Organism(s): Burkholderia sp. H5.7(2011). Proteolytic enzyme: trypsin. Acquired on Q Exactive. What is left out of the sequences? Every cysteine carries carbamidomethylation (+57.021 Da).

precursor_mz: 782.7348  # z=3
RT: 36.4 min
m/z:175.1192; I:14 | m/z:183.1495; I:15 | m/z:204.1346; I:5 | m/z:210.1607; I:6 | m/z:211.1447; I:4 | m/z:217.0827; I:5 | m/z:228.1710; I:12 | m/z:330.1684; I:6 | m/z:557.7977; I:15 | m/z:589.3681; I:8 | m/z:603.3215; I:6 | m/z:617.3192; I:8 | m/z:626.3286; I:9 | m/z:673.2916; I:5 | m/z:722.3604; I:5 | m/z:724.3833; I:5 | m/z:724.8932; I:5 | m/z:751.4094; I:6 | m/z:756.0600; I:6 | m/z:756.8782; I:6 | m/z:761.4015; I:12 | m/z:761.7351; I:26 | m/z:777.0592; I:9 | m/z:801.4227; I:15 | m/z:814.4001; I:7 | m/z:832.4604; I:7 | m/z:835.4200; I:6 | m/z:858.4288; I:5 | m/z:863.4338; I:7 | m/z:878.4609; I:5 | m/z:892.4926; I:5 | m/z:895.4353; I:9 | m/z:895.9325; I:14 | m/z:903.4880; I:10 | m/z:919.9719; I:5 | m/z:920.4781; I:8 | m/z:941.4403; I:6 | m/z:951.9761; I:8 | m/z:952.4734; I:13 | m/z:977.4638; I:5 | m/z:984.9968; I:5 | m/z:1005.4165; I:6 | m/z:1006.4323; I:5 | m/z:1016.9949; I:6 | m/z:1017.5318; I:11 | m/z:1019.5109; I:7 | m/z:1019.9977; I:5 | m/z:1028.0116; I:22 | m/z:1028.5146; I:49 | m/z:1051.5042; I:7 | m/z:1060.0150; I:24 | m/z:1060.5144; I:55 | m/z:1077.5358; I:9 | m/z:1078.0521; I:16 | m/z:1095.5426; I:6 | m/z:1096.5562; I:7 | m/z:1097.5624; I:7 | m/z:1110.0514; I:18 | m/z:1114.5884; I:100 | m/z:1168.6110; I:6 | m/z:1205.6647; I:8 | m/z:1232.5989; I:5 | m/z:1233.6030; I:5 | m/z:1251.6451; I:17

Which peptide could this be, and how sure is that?
KVSELYDM[+15.9949]IHPNANETLTVR [confident]

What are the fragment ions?
175.1192: y1, 210.1607: b2-H2O, 211.1447: b2-NH3, 217.0827: internal SE, 228.1710: b2, 330.1684: internal SEL, 557.7977: y10++, 589.3681: y5, 617.3192: y11-H2O++, 626.3286: y11++, 722.3604: b12++, 761.4015: p-CH4SO+++, 761.7351: p-CH4SO+++ iso1, 777.0592: p-NH3+++, 832.4604: y7, 835.4200: b7, 863.4338: y15-CH4SO++, 895.4353: y15++, 895.9325: y15++ iso1, 903.4880: y8, 919.9719: y16-CH4SO++, 920.4781: y16-CH4SO++ iso1, 951.9761: y16++, 952.4734: y16++ iso1, 977.4638: b17-H2O++, 1017.5318: y9, 1028.0116: b18-H2O++, 1028.5146: b18-H2O++ iso1, 1051.5042: y18-NH3++, 1060.0150: y18++, 1060.5144: y18++ iso1, 1077.5358: b9-H2O, 1095.5426: b9, 1097.5624: y10-NH3, 1114.5884: y10, 1232.5989: b10, 1233.6030: b10 iso1, 1251.6451: y11

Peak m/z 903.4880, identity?
The signal at m/z 903.4880 is annotated y8: the last 8 residues (ANETLTVR), charge 1+.

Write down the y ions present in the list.
y1, y5, y7, y8, y9, y10, y11, y15, y16 and y18.

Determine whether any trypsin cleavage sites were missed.
1, on the C-terminal side of K1.